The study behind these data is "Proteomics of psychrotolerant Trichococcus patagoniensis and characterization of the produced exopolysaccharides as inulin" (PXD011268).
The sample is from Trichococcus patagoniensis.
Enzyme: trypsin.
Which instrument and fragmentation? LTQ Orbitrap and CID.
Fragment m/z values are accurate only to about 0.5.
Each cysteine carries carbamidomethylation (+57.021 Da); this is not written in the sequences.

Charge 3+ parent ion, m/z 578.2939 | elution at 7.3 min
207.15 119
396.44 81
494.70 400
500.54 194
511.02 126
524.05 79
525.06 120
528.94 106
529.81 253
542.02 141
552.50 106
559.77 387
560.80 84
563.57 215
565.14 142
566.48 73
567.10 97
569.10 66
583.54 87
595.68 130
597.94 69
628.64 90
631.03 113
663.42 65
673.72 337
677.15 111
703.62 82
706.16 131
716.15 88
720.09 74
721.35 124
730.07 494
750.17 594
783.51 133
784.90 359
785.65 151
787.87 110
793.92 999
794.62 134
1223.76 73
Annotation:
525.06	y4
706.16	y11++
750.17	y12++
500.54	y12+++
785.65	y13++
565.14	b5
721.35	b6
673.72	b11++
730.07	b12++
793.92	b13++
529.81	b13+++
595.68	b10-H2O++
207.15	a2
Candidate peptides:
  YASKDRETQEHLQK | 0.99
Chemical formula: C73H117N23O26; Backbone bonds with an ion: 9 of 13; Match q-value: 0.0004; From protein: Membrane protein insertase YidC (yidC, A0A2T5IIH7); Location: 102-115; Taxon: Trichococcus patagoniensis; Measured neutral mass: 1731.860 Da